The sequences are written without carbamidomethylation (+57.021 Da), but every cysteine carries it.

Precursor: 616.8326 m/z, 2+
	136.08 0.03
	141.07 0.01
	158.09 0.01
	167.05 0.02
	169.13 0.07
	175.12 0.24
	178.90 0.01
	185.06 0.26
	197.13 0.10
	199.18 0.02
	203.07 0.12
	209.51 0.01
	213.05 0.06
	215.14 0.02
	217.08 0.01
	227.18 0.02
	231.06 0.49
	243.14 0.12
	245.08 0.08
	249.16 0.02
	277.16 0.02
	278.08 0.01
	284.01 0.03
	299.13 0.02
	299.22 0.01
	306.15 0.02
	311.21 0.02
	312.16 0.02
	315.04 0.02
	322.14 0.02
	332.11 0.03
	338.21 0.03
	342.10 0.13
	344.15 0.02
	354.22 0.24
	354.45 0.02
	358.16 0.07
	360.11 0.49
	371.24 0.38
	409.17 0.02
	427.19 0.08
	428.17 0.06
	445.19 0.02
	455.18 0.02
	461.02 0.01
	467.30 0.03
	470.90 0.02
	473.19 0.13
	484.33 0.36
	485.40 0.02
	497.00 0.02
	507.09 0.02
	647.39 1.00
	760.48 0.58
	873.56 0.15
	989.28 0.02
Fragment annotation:
175.12: y1
371.24: y3
484.33: y4
647.39: y5
760.48: y6
873.56: y7
231.06: b2
360.11: b3
473.19: b4
158.09: y1-17
354.22: y3-17
467.30: y4-17
213.05: b2-18
342.10: b3-18
455.18: b4-18
203.07: a2
332.11: a3
169.13: internal PV-28
197.13: internal PV
199.18: internal LL-28
215.14: internal EL-28
217.08: internal DE-28
227.18: internal LL
243.14: internal EL
245.08: internal DE
249.16: internal LY-28
277.16: internal LY
358.16: internal DEL
136.08: imm Y
Candidate peptides:
1. DDELLYLPVR (confident)
Chemical formula: C56H89N13O18; Theoretical neutral mass: 1231.6449 Da; Mass error: +4.7 ppm; Intensity explained: 86%; Bond coverage: 7 of 9; Source protein: Tumor protein 63 (TP63, Q9H3D4); Position in protein: 397-406; Protein's organism: Homo sapiens; Observed mass: 1231.651 Da

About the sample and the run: Biological source: Homo sapiens. Frag. method: HCD.